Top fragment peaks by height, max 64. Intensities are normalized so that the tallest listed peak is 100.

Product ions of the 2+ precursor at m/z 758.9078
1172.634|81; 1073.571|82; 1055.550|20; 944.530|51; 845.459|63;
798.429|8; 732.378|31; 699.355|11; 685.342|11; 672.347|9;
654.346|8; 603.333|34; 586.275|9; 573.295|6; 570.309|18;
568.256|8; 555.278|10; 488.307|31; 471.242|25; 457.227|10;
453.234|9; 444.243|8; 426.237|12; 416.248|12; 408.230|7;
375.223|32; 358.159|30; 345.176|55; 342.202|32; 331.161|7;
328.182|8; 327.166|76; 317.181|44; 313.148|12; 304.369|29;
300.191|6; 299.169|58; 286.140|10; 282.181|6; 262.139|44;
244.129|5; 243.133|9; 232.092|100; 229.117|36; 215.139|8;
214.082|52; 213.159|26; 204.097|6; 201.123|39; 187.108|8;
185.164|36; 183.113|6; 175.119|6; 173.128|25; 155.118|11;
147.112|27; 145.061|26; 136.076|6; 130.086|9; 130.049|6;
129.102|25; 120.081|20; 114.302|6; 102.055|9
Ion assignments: no ion series assigned
Possible identities: unidentified

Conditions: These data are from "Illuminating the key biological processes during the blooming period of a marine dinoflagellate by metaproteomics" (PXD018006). The biological material was derived from Prorocentrum donghaiense. The sample: material: cells (field phytoplankton); setting: coastal sea, dinoflagellate bloom area; extract: tryptic peptides, high-pH reversed-phase fraction. The peptides result from digestion with trypsin. Recorded with HCD fragmentation (instrument: Q Exactive HF).